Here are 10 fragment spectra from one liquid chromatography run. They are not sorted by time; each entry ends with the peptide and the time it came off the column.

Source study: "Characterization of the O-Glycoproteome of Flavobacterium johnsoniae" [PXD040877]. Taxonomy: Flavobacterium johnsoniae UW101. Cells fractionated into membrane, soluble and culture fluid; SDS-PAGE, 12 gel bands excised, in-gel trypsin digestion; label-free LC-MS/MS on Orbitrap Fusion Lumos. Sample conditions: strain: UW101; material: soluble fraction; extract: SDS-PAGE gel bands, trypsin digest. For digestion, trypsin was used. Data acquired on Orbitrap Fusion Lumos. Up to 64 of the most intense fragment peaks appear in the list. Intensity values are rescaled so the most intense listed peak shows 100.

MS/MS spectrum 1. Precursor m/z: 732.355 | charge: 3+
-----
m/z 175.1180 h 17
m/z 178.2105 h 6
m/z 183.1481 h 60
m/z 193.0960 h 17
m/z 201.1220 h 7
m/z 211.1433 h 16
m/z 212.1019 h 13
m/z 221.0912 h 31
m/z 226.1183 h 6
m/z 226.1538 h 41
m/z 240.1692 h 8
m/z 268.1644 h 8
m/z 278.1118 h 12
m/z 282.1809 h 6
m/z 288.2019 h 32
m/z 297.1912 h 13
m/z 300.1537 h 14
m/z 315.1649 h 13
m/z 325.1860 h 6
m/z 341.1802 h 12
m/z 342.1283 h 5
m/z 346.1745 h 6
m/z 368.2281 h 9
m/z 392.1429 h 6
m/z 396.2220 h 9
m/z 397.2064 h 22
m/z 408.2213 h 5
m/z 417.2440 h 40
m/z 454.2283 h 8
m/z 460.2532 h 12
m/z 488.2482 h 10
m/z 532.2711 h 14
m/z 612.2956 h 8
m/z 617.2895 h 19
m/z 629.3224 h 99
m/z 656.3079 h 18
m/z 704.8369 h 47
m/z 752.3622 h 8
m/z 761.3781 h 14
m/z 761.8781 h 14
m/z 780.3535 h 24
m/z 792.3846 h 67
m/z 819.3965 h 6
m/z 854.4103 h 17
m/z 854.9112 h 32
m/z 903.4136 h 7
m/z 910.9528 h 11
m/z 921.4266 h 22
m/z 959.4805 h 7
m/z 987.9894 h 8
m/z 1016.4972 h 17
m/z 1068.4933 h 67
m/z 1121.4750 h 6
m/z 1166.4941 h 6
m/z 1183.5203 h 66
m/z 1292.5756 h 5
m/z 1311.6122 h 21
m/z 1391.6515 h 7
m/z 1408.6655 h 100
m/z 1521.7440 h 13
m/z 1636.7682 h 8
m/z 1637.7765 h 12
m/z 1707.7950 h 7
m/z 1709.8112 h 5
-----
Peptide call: YGGPIADLPKDFEYPDELR (99%)
Matched peaks: 175.1180 = y1, 183.1481 = internal PI-CO, 193.0960 = a2, 211.1433 = internal PI, 212.1019 = internal GGP, 221.0912 = b2, 226.1538 = internal PK, 268.1644 = internal GPI, 278.1118 = b3, 282.1809 = internal PIA, 288.2019 = y2, 300.1537 = internal IAD, 315.1649 = y5++, 325.1860 = internal GGPI, 341.1802 = internal PKD, 342.1283 = internal PDE, 392.1429 = internal DFE, 397.2064 = internal PIAD, 417.2440 = y3, 460.2532 = a5, 488.2482 = b5, 532.2711 = y4, 612.2956 = y5-NH3, 617.2895 = internal PKDFE, 629.3224 = y5, 656.3079 = y10++, 704.8369 = y11++, 761.3781 = y12++, 761.8781 = y12++ 13C, 780.3535 = internal PKDFEY, 792.3846 = y6, 854.4103 = y14++, 854.9112 = y14++ 13C, 903.4136 = y7-H2O, 910.9528 = y15++, 921.4266 = y7, 959.4805 = y16++, 987.9894 = y17++, 1016.4972 = y18++, 1068.4933 = y8, 1166.4941 = y9-NH3, 1183.5203 = y9, 1311.6122 = y10, 1391.6515 = y11-NH3, 1408.6655 = y11, 1521.7440 = y12, 1636.7682 = y13, 1637.7765 = y13 13C
RT (min): 38.7

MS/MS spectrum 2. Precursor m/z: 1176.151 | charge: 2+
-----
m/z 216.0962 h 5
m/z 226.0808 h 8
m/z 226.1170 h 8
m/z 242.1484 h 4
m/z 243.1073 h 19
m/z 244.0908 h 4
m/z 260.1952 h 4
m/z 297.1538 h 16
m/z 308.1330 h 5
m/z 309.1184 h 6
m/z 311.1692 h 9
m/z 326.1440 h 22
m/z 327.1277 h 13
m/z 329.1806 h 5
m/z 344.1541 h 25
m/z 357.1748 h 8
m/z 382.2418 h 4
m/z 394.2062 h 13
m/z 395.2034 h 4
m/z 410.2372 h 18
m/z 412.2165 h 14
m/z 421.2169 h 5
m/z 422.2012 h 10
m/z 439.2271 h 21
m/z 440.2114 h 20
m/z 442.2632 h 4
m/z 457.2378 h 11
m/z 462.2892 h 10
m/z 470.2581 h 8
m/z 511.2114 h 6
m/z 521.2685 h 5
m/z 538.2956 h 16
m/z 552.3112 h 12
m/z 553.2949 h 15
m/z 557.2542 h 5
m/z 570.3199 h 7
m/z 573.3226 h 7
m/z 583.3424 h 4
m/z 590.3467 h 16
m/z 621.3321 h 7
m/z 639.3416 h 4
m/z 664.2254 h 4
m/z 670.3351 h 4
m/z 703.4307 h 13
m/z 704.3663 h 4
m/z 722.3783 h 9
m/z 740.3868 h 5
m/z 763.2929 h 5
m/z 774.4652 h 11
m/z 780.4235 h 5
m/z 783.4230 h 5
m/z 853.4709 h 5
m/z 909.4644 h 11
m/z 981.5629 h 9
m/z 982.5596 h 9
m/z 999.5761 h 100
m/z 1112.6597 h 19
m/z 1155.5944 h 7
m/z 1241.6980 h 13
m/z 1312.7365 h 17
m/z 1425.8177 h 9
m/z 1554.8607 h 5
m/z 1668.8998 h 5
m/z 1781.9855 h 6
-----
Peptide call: QNTIILNELAEIPQALQTTLK (99%)
Matched peaks: 216.0962 = internal NT, 226.0808 = b2-NH3, 226.1170 = internal PQ, 242.1484 = internal LQ, 243.1073 = b2, 244.0908 = internal NE, 260.1952 = y2, 297.1538 = internal PQA, 311.1692 = internal NTI-H2O, 326.1440 = b3-H2O, 327.1277 = b3-NH3, 329.1806 = internal NTI, 344.1541 = b3, 357.1748 = internal LNE, 410.2372 = internal IPQA, 439.2271 = b4-H2O, 440.2114 = b4-NH3, 442.2632 = internal NTII, 457.2378 = b4, 462.2892 = y4, 470.2581 = internal ILNE, 538.2956 = internal PQALQ, 552.3112 = b5-H2O, 553.2949 = b5-NH3, 570.3199 = b5, 573.3226 = y5-NH3, 590.3467 = y5, 639.3416 = internal PQALQT, 703.4307 = y6, 774.4652 = y7, 780.4235 = b7-NH3, 909.4644 = b8-NH3, 981.5629 = y9-H2O, 982.5596 = y9-H2O 13C, 999.5761 = y9, 1112.6597 = y10, 1241.6980 = y11, 1312.7365 = y12, 1425.8177 = y13, 1554.8607 = y14, 1668.8998 = y15, 1781.9855 = y16
RT (min): 49.4

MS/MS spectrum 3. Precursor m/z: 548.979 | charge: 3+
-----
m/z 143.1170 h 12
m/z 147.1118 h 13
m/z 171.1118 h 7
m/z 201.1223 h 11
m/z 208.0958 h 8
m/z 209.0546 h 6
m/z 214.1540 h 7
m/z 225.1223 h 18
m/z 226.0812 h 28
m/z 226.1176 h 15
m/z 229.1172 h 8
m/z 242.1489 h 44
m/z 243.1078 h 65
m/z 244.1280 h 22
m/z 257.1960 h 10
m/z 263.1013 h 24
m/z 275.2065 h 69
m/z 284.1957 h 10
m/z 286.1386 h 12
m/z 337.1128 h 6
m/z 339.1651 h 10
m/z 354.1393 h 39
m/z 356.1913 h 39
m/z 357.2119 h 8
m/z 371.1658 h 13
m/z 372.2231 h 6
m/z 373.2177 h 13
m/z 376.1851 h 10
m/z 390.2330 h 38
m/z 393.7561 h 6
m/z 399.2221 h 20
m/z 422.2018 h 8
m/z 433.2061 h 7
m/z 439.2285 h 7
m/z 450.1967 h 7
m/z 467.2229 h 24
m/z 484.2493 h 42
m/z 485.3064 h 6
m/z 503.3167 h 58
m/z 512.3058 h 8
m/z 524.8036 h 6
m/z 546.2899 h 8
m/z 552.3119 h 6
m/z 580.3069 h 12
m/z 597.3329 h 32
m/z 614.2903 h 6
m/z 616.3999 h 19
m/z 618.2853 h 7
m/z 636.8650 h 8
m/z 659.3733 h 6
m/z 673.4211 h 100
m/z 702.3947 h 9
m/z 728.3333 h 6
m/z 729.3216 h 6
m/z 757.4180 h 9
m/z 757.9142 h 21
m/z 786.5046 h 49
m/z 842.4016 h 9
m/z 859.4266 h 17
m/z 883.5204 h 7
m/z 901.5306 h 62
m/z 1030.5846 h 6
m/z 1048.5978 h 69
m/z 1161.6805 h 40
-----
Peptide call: IQNQLFDLGIIDKK (99%)
Matched peaks: 143.1170 = internal LG-CO, 147.1118 = y1, 171.1118 = internal LG, 201.1223 = internal DL-CO, 214.1540 = a2, 225.1223 = b2-NH3, 229.1172 = internal DL, 242.1489 = b2, 243.1078 = internal QN, 244.1280 = internal DK, 257.1960 = y2-H2O, 263.1013 = internal FD, 275.2065 = y2, 284.1957 = internal LGI, 286.1386 = internal DLG, 339.1651 = b3-NH3, 356.1913 = b3, 357.2119 = internal IDK, 371.1658 = internal QNQ, 372.2231 = y3-H2O, 376.1851 = internal LFD, 390.2330 = y3, 393.7561 = y7++, 399.2221 = internal DLGI, 433.2061 = internal FDLG, 467.2229 = b4-NH3, 484.2493 = b4, 485.3064 = y4-H2O, 503.3167 = y4, 524.8036 = y9++, 580.3069 = b5-NH3, 597.3329 = b5, 616.3999 = y5, 636.8650 = y11-NH3++, 673.4211 = y6, 702.3947 = y12++, 757.4180 = y13-H2O++, 757.9142 = y13-NH3++, 786.5046 = y7, 842.4016 = b7-NH3, 859.4266 = b7, 883.5204 = y8-H2O, 901.5306 = y8, 1030.5846 = y9-H2O, 1048.5978 = y9, 1161.6805 = y10
RT (min): 36.9

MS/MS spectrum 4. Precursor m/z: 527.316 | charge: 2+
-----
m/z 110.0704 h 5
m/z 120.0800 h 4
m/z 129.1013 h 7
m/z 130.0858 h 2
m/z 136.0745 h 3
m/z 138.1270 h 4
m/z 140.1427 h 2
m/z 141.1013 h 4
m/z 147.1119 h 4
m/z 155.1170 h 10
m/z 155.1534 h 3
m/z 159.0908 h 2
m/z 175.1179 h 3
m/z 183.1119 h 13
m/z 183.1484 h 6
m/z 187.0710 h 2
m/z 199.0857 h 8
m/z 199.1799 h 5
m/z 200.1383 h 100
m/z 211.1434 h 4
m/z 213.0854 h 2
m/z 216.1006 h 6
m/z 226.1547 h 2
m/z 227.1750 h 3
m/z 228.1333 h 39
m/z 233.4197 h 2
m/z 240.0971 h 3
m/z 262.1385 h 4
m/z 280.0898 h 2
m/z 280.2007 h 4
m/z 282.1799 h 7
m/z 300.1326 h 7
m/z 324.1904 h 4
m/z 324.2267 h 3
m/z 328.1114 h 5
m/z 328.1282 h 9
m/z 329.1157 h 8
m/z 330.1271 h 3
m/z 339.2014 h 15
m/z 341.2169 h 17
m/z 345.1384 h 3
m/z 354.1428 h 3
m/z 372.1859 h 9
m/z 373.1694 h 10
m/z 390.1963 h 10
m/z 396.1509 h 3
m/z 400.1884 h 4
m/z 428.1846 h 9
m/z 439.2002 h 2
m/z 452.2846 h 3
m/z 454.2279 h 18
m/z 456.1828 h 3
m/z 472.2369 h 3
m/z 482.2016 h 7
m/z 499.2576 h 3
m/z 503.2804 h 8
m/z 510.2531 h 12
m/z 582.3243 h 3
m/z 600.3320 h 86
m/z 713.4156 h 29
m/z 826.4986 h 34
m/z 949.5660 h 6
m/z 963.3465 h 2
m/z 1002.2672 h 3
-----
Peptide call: NILLPLQDK (99%)
Matched peaks: 129.1013 = y1-H2O, 130.0858 = y1-NH3, 147.1119 = y1, 183.1484 = internal LP-CO, 199.1799 = internal IL-CO, 200.1383 = a2, 211.1434 = internal LP, 227.1750 = internal IL, 228.1333 = b2, 262.1385 = y2, 324.1904 = b3-NH3, 324.2267 = internal LLP, 339.2014 = internal PLQ, 341.2169 = b3, 372.1859 = y3-H2O, 373.1694 = y3-NH3, 390.1963 = y3, 452.2846 = internal LPLQ, 454.2279 = internal PLQD, 503.2804 = y4, 582.3243 = y5-H2O, 600.3320 = y5, 713.4156 = y6, 826.4986 = y7
RT (min): 35.2

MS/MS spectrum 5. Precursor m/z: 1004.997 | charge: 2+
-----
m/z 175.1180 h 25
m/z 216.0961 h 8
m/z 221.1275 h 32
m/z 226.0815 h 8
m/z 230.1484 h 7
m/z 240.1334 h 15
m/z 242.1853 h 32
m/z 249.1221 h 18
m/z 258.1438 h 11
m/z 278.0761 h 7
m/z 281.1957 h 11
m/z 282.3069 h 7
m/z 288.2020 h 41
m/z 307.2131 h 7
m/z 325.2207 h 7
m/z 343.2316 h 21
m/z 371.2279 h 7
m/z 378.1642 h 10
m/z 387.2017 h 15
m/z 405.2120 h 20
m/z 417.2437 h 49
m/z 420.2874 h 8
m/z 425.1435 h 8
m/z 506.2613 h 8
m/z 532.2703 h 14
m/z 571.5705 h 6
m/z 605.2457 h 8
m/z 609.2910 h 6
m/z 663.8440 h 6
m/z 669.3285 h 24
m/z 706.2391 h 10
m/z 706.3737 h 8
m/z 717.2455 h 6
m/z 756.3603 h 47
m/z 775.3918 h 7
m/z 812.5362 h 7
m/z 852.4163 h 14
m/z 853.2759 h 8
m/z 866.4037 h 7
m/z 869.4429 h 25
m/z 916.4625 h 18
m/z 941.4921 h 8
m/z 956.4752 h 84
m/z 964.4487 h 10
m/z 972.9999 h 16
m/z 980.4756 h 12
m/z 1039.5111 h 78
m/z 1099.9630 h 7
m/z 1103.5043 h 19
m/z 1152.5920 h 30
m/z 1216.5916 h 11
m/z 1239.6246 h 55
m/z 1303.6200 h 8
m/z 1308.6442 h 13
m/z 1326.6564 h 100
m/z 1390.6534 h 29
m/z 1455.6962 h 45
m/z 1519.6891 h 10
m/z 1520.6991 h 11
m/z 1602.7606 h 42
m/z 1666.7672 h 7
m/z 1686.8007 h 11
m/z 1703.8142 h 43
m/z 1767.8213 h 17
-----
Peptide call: IKTFESSLM[+15.9949]SLSHDELR (99%)
Matched peaks: 175.1180 = y1, 221.1275 = internal TF-CO, 230.1484 = internal KT, 242.1853 = b2, 249.1221 = internal TF, 288.2020 = y2, 325.2207 = b3-H2O, 343.2316 = b3, 378.1642 = internal TFE, 417.2437 = y3, 506.2613 = internal KTFE, 532.2703 = y4, 669.3285 = y5, 706.3737 = b6, 756.3603 = y6, 775.3918 = b7-H2O, 852.4163 = y7-NH3, 869.4429 = y7, 956.4752 = y8, 972.9999 = prec-CH4SO++, 1039.5111 = y9-CH4SO, 1103.5043 = y9, 1152.5920 = y10-CH4SO, 1216.5916 = y10, 1239.6246 = y11-CH4SO, 1303.6200 = y11, 1326.6564 = y12-CH4SO, 1390.6534 = y12, 1455.6962 = y13-CH4SO, 1519.6891 = y13, 1520.6991 = y13 13C, 1602.7606 = y14-CH4SO, 1666.7672 = y14, 1703.8142 = y15-CH4SO, 1767.8213 = y15
RT (min): 31.0

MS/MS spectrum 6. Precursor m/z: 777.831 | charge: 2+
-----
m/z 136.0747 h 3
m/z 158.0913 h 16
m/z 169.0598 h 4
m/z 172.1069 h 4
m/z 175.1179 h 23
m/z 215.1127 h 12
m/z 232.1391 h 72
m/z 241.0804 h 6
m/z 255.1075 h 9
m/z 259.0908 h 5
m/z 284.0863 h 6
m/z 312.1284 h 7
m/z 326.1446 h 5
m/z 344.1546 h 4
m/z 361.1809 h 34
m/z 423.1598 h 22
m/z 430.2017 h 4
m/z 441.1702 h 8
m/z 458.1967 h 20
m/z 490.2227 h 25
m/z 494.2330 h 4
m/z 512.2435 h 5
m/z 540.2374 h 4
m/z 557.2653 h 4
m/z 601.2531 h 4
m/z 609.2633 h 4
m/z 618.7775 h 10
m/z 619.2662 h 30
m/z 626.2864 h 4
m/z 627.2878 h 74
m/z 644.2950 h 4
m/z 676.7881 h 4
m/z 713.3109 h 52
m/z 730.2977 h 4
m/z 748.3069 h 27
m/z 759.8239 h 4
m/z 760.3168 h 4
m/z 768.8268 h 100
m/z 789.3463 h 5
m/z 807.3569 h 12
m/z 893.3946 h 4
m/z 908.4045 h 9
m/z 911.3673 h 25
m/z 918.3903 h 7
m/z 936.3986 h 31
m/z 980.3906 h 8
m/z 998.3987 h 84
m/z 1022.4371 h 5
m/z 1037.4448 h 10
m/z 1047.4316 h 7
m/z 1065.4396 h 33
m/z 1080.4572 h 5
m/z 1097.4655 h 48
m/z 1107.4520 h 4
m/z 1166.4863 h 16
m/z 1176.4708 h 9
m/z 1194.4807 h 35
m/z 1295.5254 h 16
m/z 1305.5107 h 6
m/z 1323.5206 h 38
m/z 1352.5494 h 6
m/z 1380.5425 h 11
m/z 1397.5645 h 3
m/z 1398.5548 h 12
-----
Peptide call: EGDRVSYEEEEGR (99%)
Matched peaks: 136.0747 = imm(Y), 158.0913 = y1-NH3, 169.0598 = b2-H2O, 175.1179 = y1, 215.1127 = y2-NH3, 232.1391 = y2, 241.0804 = internal EE-H2O, 259.0908 = internal EE, 284.0863 = b3-H2O, 344.1546 = y3-NH3, 361.1809 = y3, 430.2017 = a4, 441.1702 = b4-NH3, 458.1967 = b4, 490.2227 = y4, 540.2374 = b5-NH3, 557.2653 = b5, 601.2531 = y5-H2O, 618.7775 = y10-NH3++, 619.2662 = y5, 626.2864 = b6-H2O, 627.2878 = y10++, 644.2950 = b6, 713.3109 = y12++, 730.2977 = y6-H2O, 748.3069 = y6, 768.8268 = prec-H2O++, 789.3463 = b7-H2O, 807.3569 = b7, 908.4045 = a8, 911.3673 = y7, 918.3903 = b8-H2O, 936.3986 = b8, 980.3906 = y8-H2O, 998.3987 = y8, 1037.4448 = a9, 1047.4316 = b9-H2O, 1065.4396 = b9, 1097.4655 = y9, 1166.4863 = a10, 1176.4708 = b10-H2O, 1194.4807 = b10, 1295.5254 = a11, 1305.5107 = b11-H2O, 1323.5206 = b11, 1352.5494 = a12, 1380.5425 = b12
RT (min): 20.8

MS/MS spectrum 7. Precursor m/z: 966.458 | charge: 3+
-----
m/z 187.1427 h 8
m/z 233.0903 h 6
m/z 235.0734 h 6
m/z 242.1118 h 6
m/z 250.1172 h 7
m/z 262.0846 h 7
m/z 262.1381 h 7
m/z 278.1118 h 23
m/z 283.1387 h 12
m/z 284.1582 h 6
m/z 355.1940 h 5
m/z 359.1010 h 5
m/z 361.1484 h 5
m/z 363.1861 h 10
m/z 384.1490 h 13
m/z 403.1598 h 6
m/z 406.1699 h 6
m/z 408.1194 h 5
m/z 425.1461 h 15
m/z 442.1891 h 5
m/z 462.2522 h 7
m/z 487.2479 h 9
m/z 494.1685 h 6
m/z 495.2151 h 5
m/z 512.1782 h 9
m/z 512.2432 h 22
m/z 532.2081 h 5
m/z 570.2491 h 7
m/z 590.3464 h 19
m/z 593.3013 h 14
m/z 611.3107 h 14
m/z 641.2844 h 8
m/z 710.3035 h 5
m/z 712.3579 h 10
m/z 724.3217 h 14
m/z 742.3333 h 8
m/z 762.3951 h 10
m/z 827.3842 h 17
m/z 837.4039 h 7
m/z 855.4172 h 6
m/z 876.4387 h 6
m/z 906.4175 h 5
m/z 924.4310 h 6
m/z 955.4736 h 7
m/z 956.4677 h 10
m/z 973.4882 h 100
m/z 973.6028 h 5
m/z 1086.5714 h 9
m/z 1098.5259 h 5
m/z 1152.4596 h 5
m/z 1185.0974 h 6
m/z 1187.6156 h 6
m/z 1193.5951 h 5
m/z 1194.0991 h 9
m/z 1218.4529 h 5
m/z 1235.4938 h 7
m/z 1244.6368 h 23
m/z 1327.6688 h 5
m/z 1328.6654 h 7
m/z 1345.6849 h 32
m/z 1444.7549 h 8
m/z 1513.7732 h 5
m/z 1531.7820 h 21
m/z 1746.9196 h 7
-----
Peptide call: YNM[+15.9949]SPGQGTEATISVTGTLPNGDKVTDK (99%)
Matched peaks: 235.0734 = internal M[+15.9949]S, 242.1118 = internal SPG, 250.1172 = a2, 262.0846 = internal NM[+15.9949], 262.1381 = y2, 278.1118 = b2, 283.1387 = internal PGQ, 361.1484 = b3-CH4SO, 363.1861 = y3, 384.1490 = internal PNGD, 408.1194 = b3-NH3, 425.1461 = b3, 462.2522 = y4, 487.2479 = y9++, 494.1685 = b4-H2O, 512.1782 = b4, 512.2432 = internal PNGDK, 570.2491 = internal PGQGTE, 590.3464 = y5, 611.3107 = internal PNGDKV, 762.3951 = y7, 876.4387 = y8, 955.4736 = y9-H2O, 956.4677 = y9-NH3, 973.4882 = y9, 1086.5714 = y10, 1152.4596 = b11, 1185.0974 = y24-NH3++, 1187.6156 = y11, 1193.5951 = y24++, 1194.0991 = y24++ 13C, 1235.4938 = b12-H2O, 1244.6368 = y12, 1327.6688 = y13-H2O, 1328.6654 = y13-NH3, 1345.6849 = y13, 1444.7549 = y14, 1513.7732 = y15-H2O, 1531.7820 = y15
RT (min): 30.7

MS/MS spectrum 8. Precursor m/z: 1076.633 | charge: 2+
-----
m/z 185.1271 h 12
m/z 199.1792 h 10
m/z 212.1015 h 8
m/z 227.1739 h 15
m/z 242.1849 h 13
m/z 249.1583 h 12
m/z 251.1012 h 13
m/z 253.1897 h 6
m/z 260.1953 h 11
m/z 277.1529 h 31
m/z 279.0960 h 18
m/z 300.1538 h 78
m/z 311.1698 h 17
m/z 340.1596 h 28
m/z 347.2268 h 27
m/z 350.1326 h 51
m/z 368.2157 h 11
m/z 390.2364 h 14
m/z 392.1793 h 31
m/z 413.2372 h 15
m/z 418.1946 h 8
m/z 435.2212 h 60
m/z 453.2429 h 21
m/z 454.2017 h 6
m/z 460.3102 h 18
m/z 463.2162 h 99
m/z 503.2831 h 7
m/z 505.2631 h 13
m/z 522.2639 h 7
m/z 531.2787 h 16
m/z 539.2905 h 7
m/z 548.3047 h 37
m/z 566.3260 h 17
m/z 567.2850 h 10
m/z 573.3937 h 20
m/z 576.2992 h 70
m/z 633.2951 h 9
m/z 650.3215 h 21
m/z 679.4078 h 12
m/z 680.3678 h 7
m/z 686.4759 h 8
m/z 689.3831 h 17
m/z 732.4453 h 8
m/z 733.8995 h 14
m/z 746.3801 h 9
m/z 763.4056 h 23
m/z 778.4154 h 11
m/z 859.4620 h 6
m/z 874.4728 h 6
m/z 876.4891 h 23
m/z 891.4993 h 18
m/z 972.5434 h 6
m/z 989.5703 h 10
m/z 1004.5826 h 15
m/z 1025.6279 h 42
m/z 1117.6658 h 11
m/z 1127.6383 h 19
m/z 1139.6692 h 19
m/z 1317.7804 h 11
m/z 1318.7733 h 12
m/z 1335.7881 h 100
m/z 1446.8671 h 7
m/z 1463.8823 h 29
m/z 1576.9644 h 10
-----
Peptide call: IADYLIKPVNPNQILLSLK (99%)
Matched peaks: 185.1271 = b2, 199.1792 = internal LI-CO, 212.1015 = internal NP, 227.1739 = internal LI, 242.1849 = y2-H2O, 249.1583 = internal YL-CO, 251.1012 = internal DY-CO, 260.1953 = y2, 277.1529 = internal YL, 279.0960 = internal DY, 300.1538 = b3, 311.1698 = internal PVN, 340.1596 = internal PNQ, 347.2268 = y3, 350.1326 = internal ADY, 390.2364 = internal YLI, 392.1793 = internal DYL, 435.2212 = a4, 453.2429 = internal PNQI, 454.2017 = internal NPNQ, 460.3102 = y4, 463.2162 = b4, 505.2631 = internal DYLI, 522.2639 = internal PVNPN, 548.3047 = a5, 566.3260 = internal PNQIL, 573.3937 = y5, 576.2992 = b5, 650.3215 = internal PVNPNQ, 679.4078 = internal PNQILL, 686.4759 = y6, 689.3831 = b6, 732.4453 = y13++, 733.8995 = b13++, 1025.6279 = y9, 1127.6383 = b10, 1139.6692 = y10, 1317.7804 = y12-H2O, 1318.7733 = y12-NH3, 1335.7881 = y12, 1446.8671 = y13-NH3, 1463.8823 = y13, 1576.9644 = y14
RT (min): 42.0

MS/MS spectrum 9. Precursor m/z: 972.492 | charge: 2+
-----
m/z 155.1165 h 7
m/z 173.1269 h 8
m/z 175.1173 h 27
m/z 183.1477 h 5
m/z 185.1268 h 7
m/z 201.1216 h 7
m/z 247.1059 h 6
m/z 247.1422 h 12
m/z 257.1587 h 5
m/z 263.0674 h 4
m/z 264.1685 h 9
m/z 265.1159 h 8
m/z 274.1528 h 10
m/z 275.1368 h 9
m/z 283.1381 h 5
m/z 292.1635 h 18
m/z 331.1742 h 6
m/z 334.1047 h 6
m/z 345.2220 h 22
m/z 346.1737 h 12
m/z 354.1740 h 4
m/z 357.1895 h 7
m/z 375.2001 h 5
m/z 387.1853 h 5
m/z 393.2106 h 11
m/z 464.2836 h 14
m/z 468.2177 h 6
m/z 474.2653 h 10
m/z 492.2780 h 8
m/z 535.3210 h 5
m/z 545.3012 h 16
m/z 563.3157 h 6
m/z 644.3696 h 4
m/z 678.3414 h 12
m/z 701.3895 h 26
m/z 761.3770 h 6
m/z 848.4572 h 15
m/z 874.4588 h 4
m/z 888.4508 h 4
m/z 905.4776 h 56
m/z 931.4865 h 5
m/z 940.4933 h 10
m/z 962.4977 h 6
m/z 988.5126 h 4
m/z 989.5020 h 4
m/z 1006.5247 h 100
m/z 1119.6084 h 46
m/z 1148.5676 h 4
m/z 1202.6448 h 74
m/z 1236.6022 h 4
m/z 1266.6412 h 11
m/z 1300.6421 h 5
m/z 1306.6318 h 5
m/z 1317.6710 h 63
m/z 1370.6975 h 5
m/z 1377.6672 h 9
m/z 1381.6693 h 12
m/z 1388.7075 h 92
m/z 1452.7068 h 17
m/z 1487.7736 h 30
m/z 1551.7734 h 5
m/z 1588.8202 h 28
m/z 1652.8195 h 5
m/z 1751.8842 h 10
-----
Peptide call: KYTVADM[+15.9949]ITGFGVAEAVR (99%)
Matched peaks: 173.1269 = internal TV-CO, 175.1173 = y1, 201.1216 = internal TV, 247.1059 = internal YT-H2O, 257.1587 = y2-NH3, 263.0674 = internal DM[+15.9949], 264.1685 = a2, 265.1159 = internal YT, 274.1528 = b2-H2O, 275.1368 = b2-NH3, 292.1635 = b2, 334.1047 = internal ADM[+15.9949], 345.2220 = y3, 375.2001 = b3-H2O, 387.1853 = internal TVAD, 393.2106 = b3, 464.2836 = a4, 474.2653 = y4, 492.2780 = b4, 535.3210 = a5, 545.3012 = y5, 563.3157 = b5, 644.3696 = y6, 678.3414 = b6, 701.3895 = y7, 761.3770 = b7-CH4SO, 848.4572 = y8, 874.4588 = b8-CH4SO, 888.4508 = y9-NH3, 905.4776 = y9, 940.4933 = prec-CH4SO++, 988.5126 = y10-H2O, 989.5020 = y10-NH3, 1006.5247 = y10, 1119.6084 = y11, 1202.6448 = y12-CH4SO, 1266.6412 = y12, 1317.6710 = y13-CH4SO, 1381.6693 = y13, 1388.7075 = y14-CH4SO, 1452.7068 = y14, 1487.7736 = y15-CH4SO, 1551.7734 = y15, 1588.8202 = y16-CH4SO, 1652.8195 = y16, 1751.8842 = y17-CH4SO
RT (min): 34.8

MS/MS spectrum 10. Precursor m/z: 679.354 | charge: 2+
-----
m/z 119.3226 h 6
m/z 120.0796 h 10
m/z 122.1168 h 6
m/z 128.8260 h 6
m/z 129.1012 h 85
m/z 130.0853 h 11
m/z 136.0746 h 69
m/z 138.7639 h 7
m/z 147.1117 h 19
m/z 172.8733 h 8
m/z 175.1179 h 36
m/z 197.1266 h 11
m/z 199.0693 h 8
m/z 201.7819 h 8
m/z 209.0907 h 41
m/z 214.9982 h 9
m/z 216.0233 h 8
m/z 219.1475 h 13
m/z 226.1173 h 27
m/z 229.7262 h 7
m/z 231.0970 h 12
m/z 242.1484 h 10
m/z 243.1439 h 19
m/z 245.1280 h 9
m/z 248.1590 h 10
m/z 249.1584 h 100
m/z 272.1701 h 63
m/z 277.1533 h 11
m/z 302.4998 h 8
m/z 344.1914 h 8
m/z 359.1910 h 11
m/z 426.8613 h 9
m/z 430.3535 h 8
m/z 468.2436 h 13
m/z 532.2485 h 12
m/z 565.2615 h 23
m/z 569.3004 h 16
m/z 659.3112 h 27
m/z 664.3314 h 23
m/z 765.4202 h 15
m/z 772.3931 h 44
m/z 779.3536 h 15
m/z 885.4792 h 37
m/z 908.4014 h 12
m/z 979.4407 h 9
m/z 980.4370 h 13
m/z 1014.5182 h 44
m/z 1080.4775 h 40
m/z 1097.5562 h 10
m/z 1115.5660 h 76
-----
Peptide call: NKTEILSSFYR (99%)
Matched peaks: 120.0796 = imm(F), 136.0746 = imm(Y), 175.1179 = y1, 226.1173 = b2-NH3, 243.1439 = b2, 344.1914 = b3, 359.1910 = internal KTE, 659.3112 = y5, 772.3931 = y6, 885.4792 = y7, 1014.5182 = y8, 1097.5562 = y9-H2O, 1115.5660 = y9
Likely interfering peptide: YITAEDVGMETK (2+, m/z 678.82): 147.1117 = y1, 248.1590 = y2, 277.1533 = b2, 565.2615 = y5, 664.3314 = y6, 779.3536 = y7, 908.4014 = y8, 979.4407 = y9, 980.4370 = b9, 1080.4775 = y10
RT (min): 29.3